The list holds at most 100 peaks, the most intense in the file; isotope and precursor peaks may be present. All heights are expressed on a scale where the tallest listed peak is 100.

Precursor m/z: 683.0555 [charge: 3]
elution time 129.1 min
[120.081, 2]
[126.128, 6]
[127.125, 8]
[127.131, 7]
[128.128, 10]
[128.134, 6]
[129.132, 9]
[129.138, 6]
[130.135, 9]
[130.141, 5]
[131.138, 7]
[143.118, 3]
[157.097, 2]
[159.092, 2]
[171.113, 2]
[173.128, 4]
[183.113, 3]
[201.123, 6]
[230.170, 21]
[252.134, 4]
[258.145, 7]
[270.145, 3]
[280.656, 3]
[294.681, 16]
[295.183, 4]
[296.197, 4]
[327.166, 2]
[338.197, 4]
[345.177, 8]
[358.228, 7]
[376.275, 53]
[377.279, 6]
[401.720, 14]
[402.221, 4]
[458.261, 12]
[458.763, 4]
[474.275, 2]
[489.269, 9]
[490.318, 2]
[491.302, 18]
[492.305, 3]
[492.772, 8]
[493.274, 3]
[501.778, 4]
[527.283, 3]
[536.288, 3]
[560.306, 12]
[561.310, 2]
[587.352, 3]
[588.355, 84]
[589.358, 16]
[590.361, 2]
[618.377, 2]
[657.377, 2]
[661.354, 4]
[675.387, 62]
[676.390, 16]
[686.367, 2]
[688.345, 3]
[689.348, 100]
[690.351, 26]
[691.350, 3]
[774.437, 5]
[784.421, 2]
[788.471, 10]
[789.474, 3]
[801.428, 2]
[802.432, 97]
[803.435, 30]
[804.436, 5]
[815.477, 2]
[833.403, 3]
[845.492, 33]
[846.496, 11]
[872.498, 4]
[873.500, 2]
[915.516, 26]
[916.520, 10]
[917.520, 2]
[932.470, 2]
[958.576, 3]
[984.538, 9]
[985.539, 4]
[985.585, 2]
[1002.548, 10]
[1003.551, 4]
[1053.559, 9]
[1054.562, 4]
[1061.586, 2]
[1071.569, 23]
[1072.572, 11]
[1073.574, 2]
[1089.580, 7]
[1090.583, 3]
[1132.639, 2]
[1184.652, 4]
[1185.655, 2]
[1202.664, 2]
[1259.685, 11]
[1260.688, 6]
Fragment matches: 126.128 = reporter, 127.125 = reporter, 127.131 = reporter, 128.128 = reporter, 128.134 = reporter, 129.132 = reporter, 129.138 = reporter, 130.135 = reporter, 130.141 = reporter, 131.138 = reporter, 143.118 = int(LG-CO), 171.113 = int(LG), 173.128 = int(LS-CO), 183.113 = int(LS-H2O), 201.123 = int(LS), 230.170 = whole tag, 258.145 = int(SLG), 294.681 = y3++, 295.183 = y3++ M+1, 338.197 = y4++, 345.177 = int(SSLG), 358.228 = b1+, 376.275 = y1+, 377.279 = y1+ M+1, 474.275 = y2-NH3+, 489.269 = b2+, 491.302 = y2+, 492.305 = y2+ M+1, 560.306 = b3+, 561.310 = b3+ M+1, 588.355 = y3+, 589.358 = y3+ M+1, 590.361 = y3+ M+2, 657.377 = y4-H2O+, 661.354 = a4+, 675.387 = y4+, 676.390 = y4+ M+1, 689.348 = b4+, 690.351 = b4+ M+1, 691.350 = b4+ M+2, 774.437 = a5+, 784.421 = b5-H2O+, 788.471 = y5+, 789.474 = y5+ M+1, 802.432 = b5+, 803.435 = b5+ M+1, 804.436 = b5+ M+2, 845.492 = y6+, 846.496 = y6+ M+1, 915.516 = b6+, 916.520 = b6+ M+1, 917.520 = b6+ M+2, 958.576 = y7+, 984.538 = b7-H2O+, 985.539 = b7-H2O+ M+1, 1002.548 = b7+, 1003.551 = b7+ M+1, 1061.586 = a8+, 1071.569 = b8-H2O+, 1072.572 = b8-H2O+ M+1, 1073.574 = b8-H2O+ M+2, 1089.580 = b8+, 1090.583 = b8+ M+1, 1132.639 = y9+, 1184.652 = b9-H2O+, 1185.655 = b9-H2O+ M+1, 1202.664 = b9+, 1259.685 = b10+, 1260.688 = b10+ M+1
Shortlist:
- (tmt)-QMAEILSSLGISPDK(tmt), almost certain, 99%
Chemical formula: C84[13C]8H157N19[15N]2O28S; Monoisotopic mass: 2046.1437 Da; Precursor error: +0.5 ppm; Intensity explained: 89%; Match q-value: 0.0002; Residues whose order the peaks leave open: none

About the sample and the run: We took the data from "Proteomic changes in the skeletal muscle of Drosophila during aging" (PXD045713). Species sampled: Drosophila melanogaster. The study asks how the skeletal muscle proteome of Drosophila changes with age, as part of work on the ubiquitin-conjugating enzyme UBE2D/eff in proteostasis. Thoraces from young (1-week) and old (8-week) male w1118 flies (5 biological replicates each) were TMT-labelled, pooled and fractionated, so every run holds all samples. Recorded for this sample: run type: fraction series; strain: w1118; material: thorax (skeletal muscle), male; mixed conditions: age 1 week and 8 weeks; fraction: 11. Proteins were subjected to digestion with trypsin. Instrument: Orbitrap Fusion (fragmentation by HCD).